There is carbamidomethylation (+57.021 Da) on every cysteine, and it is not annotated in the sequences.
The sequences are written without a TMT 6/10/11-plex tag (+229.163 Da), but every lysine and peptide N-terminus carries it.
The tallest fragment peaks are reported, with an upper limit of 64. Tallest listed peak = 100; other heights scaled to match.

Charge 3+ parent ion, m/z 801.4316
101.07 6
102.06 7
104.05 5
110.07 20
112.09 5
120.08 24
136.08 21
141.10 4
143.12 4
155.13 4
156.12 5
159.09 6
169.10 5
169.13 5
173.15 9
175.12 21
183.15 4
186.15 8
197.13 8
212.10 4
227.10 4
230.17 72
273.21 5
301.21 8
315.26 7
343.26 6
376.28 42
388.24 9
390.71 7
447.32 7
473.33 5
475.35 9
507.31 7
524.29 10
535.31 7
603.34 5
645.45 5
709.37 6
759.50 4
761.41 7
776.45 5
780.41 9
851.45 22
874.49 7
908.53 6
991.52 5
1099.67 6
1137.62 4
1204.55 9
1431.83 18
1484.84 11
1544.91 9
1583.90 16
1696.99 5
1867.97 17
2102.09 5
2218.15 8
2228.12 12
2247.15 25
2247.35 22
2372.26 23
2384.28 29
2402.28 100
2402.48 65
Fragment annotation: 376.28: y1+; 447.32: y2+; 776.45: y6+; 1099.67: y9+; 1867.97: y15+; 2102.09: y17+; 301.21: b1+; 388.24: b2+; 535.31: b3+; 761.41: b5+; 874.49: b6+; 1204.55: b8+; 273.21: a1+; 507.31: a3+; 2402.28: prec+; 101.07: Imm-Q; 102.06: Imm-E; 120.08: Imm-F; 136.08: Imm-Y; 230.17: tag ion
Hits:
* ASFPEIYEVPLLGGQSAK plus a potassium ion in place of a proton (+37.956 Da), site not determined | probable, 90%
Organism: Cupriavidus necator
Measured neutral mass: 2401.273 Da

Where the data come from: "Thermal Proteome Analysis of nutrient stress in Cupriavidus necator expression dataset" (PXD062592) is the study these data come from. Taxonomy: Cupriavidus necator H16. Peptides were produced with trypsin as the protease. MS used: Q Exactive. Charge deconvolution was applied to those fragments whose charge was readable.